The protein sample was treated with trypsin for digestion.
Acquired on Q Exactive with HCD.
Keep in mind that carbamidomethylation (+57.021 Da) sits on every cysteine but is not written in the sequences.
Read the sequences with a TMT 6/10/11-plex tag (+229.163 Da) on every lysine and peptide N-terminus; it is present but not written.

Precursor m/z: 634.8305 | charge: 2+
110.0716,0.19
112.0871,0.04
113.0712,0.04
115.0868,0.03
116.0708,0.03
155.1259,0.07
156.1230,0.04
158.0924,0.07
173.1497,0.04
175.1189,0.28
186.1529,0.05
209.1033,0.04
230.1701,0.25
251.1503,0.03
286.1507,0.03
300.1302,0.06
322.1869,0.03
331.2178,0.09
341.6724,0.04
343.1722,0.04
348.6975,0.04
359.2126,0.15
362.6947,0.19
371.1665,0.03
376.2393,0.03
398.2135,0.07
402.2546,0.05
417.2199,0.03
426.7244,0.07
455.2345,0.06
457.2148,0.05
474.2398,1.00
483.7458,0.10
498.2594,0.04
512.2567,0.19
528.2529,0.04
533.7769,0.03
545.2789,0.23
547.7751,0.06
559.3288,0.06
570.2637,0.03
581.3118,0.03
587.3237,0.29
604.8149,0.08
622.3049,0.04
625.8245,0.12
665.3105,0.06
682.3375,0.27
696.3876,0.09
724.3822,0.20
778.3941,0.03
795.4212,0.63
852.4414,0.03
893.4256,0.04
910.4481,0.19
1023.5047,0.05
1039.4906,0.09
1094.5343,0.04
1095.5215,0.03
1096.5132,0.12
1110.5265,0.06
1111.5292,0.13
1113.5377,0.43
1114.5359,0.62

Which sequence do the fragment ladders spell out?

Since the precursor at m/z 634.8305 has charge 2+, its neutral mass is 1267.646 Da.

For the y series, read from the C-terminus and start from water plus a proton (19.018):
y1 175.1189: +156.1011 = R
y ion 417.2199: +242.1010 = a gap (could be N + Q, in either order)
y ion 545.2789: +128.0590 = a gap (could be Q, or A + G, in either order)
y ion 682.3375: +137.0586 = H
y ion 910.4481: +228.1106 = a gap (could be D + L/I, or E + V, or M + P, in either order)
From: last y ion; to: whole peptide (MH+); difference: 358.21 = E with the terminal +229.16

b ions in order from the N-terminus, measured from a proton (1.007):
b1 359.2126: +358.2053 = E with the terminal +229.16
b2 474.2398: +115.0272 = D
b3 587.3237: +113.0839 = L/I
b4 724.3822: +137.0585 = H
b5 795.4212: +71.0390 = A
b6 852.4414: +57.0202 = G
b ion 1023.5047: +171.0633 = a gap (could be G + N, in either order)
b ion 1094.5343: +71.0296 = A
Mass difference, last b ion to MH+ minus H2O: 156.11 = R

These singly charged ions give only part of the sequence: EDLHAG{171.0633}AR. Each L may be isoleucine.

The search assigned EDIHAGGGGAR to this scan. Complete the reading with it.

171.0633 = GGG (calculated 171.064)
Calculated mass 1267.647 Da; observed 1267.646 Da.

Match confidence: very strong
Fragment annotation:
mz,ion
110.0716,immonium H
112.0871,immonium R-NH3
158.0924,y1-NH3
175.1189,y1
209.1033,internal HA
230.1701,intact tag
251.1503,internal IH
286.1507,y3-NH3
322.1869,internal IHA
331.2178,a1
341.6724,y8 2+
343.1722,y4-NH3
359.2126,b1
398.2135,b5 2+
417.2199,y5
426.7244,b6 2+
455.2345,b7 2+
457.2148,y6-NH3
474.2398,b2
483.7458,b8 2+
512.2567,b9 2+
528.2529,y7-NH3
545.2789,y7
547.7751,b10 2+
559.3288,a3
587.3237,b3
625.8245,prec-H2O 2+
665.3105,y8-NH3
682.3375,y8
696.3876,a4
724.3822,b4
778.3941,y9-NH3
795.4212,b5
852.4414,b6
893.4256,y10-NH3
910.4481,y10
1023.5047,b9
1094.5343,b10